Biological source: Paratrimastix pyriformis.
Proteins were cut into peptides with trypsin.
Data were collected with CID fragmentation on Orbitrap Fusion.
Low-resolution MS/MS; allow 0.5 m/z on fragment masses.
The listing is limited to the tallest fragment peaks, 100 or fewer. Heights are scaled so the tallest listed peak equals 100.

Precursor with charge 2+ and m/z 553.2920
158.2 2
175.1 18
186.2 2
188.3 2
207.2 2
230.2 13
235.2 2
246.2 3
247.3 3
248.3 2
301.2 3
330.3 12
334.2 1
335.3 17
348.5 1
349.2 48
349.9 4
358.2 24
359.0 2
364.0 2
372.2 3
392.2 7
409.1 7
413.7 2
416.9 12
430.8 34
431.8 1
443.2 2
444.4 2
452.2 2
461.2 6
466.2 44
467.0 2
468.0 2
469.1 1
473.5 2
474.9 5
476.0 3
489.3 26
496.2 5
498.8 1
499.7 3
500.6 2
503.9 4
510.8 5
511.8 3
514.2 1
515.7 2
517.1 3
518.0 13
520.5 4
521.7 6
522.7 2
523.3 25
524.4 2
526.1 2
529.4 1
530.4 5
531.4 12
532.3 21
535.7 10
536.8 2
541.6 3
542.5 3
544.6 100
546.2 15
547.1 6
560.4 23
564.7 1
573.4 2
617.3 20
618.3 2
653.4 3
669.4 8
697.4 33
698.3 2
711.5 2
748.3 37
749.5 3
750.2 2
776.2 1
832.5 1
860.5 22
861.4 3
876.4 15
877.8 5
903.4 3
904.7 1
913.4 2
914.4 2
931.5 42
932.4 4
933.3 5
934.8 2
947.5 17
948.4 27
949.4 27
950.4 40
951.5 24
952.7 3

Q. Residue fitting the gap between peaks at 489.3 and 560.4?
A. The peaks are 71.1 apart, matching alanine (A) with residue mass 71.0.

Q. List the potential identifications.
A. {"[TMT6plex]-QMAHYAR": "confident, 99%"}

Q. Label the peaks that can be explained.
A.
y1: 175.1
y2: 246.2
a1: 330.3
b4 2+: 349.2
b1: 358.2
y3-NH3: 392.2
y3: 409.1
b5 2+: 430.8
a2: 461.2
b6 2+: 466.2
b2: 489.3
a3: 532.3
p-H2O 2+: 544.6
y4: 546.2
y4 isotope: 547.1
b3: 560.4
y5: 617.3
y5 isotope: 618.3
a4: 669.4
b4: 697.4
b4 isotope: 698.3
y6: 748.3
y6 isotope: 749.5
b5: 860.5
b5 isotope: 861.4
b6-H2O: 913.4
b6: 931.5
b6 isotope: 932.4

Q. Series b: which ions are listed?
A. b1, b2, b3, b4, b5 and b6.